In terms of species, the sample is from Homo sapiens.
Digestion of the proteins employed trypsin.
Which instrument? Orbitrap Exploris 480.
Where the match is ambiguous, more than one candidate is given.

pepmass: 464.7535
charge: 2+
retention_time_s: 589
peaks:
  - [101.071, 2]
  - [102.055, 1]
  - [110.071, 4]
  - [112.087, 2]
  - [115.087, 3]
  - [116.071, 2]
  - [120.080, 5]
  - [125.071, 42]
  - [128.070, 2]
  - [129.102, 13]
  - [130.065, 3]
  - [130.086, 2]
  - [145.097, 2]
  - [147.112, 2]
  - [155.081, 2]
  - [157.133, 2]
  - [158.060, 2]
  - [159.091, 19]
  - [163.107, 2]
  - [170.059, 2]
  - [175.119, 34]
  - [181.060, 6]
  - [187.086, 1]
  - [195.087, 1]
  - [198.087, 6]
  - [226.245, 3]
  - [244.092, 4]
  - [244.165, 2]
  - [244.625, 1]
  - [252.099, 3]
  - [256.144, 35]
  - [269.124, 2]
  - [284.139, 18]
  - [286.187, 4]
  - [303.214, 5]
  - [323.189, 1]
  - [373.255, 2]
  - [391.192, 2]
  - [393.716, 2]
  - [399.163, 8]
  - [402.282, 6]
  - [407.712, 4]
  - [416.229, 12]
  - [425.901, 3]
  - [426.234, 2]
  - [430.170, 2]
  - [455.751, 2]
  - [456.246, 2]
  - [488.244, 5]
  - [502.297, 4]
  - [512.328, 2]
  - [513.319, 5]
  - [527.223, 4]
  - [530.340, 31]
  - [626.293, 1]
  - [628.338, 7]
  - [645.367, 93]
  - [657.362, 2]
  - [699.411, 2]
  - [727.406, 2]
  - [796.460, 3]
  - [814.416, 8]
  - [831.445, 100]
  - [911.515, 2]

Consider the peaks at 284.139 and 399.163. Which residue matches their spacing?
The gap amounts to 115.024; the matching residue is aspartate (D) at residue mass 115.027.

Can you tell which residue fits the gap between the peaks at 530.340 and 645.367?
With a residue mass of 115.027, aspartate (D) matches the gap of 115.027.

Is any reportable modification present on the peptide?
The answer is no.

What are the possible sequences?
{"PWDQVKR": "secure"}

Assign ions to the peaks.
immonium Q 101.071, immonium R-NH3 112.087, immonium W 159.091, y1+ 175.119, internal DQ 244.092, a2+ 256.144, b2+ 284.139, y2-NH3+ 286.187, y2+ 303.214, y5++ 323.189, b3+ 399.163, y3+ 402.282, y6-NH3++ 407.712, y6++ 416.229, internal WDQ 430.170, precursor-H2O++ 455.751, y4-H2O+ 512.328, y4-NH3+ 513.319, b4+ 527.223, y4+ 530.340, b5+ 626.293, y5-NH3+ 628.338, y5+ 645.367, y6-NH3+ 814.416, y6+ 831.445